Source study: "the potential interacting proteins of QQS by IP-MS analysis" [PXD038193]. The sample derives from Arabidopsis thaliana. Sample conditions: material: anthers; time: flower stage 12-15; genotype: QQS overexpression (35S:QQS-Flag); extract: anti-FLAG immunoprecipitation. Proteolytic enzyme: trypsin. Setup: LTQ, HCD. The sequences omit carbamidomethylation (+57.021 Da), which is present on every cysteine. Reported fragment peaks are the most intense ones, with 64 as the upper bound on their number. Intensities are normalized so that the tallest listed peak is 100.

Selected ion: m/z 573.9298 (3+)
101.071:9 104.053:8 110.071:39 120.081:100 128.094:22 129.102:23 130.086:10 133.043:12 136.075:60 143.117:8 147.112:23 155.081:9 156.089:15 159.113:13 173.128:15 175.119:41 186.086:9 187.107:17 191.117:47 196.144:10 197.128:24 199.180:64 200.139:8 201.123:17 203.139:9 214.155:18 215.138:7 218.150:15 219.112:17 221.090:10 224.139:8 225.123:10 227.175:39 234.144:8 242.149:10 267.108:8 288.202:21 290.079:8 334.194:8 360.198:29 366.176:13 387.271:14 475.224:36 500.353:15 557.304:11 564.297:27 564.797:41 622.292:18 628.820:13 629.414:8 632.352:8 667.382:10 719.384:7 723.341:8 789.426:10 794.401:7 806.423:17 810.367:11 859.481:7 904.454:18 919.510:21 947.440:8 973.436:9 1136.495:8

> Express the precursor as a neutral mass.
1718.768 Da, found by subtracting 1.00728 from the m/z and multiplying the difference by 3.

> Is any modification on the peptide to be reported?
Negative.

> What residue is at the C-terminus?
R (arginine).

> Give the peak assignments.
175.119 y1, 360.198 y3, 475.224 y4, 622.292 y5, 723.341 y6, 810.367 y7, 973.436 y8, 1136.495 y9, 219.112 b2, 191.117 a2, 366.176 internal-VEH, 110.071 H immonium, 120.081 F immonium, 136.075 Y immonium

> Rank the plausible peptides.
AFVEHYYSTFDANR, 99%

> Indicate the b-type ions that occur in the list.
b2.

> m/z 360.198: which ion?
The ion y3 gives the peak at m/z 360.198; it corresponds to the last 3 residues (ANR), charge 1+.